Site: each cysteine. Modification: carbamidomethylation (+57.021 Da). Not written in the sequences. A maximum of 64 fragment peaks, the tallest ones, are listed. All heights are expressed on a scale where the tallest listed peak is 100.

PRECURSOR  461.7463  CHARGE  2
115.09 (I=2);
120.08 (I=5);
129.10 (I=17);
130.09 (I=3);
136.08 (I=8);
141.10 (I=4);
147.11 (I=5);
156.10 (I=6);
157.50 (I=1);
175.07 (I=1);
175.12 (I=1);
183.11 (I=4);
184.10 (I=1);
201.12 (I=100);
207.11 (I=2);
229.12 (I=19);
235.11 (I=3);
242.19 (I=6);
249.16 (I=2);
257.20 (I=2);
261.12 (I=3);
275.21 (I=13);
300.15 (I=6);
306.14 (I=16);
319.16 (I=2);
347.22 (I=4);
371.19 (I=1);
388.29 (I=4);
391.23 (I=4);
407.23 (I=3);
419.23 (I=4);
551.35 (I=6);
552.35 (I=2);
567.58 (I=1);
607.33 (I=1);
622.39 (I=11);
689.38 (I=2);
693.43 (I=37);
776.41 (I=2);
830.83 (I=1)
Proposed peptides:
1. [+27.9949]-TAVEFLSK	less likely, 35%
Fragment assignments: immonium F 120.08, y1-H2O 129.10, y1-NH3 130.09, y1 147.11, b3 300.15, y3 347.22, b7 776.41

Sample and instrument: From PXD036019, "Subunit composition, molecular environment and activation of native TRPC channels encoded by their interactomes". The study covers Mus musculus and Rattus norvegicus. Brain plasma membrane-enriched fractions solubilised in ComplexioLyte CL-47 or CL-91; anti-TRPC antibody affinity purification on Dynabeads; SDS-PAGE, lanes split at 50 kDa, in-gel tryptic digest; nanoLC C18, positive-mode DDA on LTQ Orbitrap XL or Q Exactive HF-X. The sample: material: brain plasma membrane-enriched fraction; genotype: TRPC1 knockout; treatment: affinity purification with anti-TRPC1 antibodies (1A+1B); extract: solubilised in ComplexioLyte CL-91. Digested with trypsin.